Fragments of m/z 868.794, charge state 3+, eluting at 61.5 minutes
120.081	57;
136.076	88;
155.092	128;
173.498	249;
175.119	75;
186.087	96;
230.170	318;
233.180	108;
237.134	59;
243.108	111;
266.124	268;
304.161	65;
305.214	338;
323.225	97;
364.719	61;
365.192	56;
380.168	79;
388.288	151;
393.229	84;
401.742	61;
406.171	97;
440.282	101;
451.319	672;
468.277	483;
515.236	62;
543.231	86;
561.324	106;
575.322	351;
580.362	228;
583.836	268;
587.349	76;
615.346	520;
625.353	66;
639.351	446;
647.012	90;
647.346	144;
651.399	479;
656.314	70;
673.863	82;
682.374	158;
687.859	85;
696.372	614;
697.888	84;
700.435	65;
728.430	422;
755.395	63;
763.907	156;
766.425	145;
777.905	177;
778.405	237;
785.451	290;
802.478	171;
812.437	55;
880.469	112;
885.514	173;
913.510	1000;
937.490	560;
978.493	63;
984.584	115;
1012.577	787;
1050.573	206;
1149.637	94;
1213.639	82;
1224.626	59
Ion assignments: {"y1 +K[+304.2071]": 451.319, "y2 +E": 580.362, "y3 +A": 651.399, "y4 +D": 766.425, "y5 +N": 880.469, "y6 +G": 937.490, "y7 +I": 1050.573, "y8 +Y": 1213.639, "b1 +[+304.2071]-Y": 468.277, "b2 +F": 615.346, "b3 +L": 728.430, "b4 +G": 785.451, "b5 +Q": 913.510, "b6 +V": 1012.577, "b7 +H": 1149.637, "b7++": 575.322, "b8++ +Q": 639.351, "b9++ +N": 696.372, "b10++ +Y": 777.905, "b9-NH3++": 687.859, "a1": 440.282, "a2": 587.349, "a3": 700.435, "a5": 885.514, "a6": 984.584, "int GQ": 186.087, "int VH": 237.134, "int QN": 243.108, "int HQ": 266.124, "int QVH": 365.192, "int HQN": 380.168, "int QNY": 406.171, "int HQNY": 543.231, "F immonium": 120.081, "Y immonium": 136.076, "whole tag": 305.214, "b10++ isotope": 778.405}
Interpretation: [+304.2071]-YFLGQVHQNYIGNDAEK[+304.2071] (confident)
Modified residues: a TMTpro tag on the N-terminus and a TMTpro tag on K17
Calculated mass: 2603.3629 Da
Share of listed intensity explained: 76%
Bond coverage: 16 of 16
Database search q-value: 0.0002
Measured neutral mass: 2603.360 Da
Stretches of unproven order: none

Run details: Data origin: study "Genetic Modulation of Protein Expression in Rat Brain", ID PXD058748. The sample was prepared from Rattus norvegicus. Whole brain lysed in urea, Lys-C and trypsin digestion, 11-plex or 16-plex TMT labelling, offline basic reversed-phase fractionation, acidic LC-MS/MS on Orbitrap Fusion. The sample: material: whole brain. Digested with trypsin. Peptides were fragmented with HCD and the spectra were recorded on Orbitrap Fusion.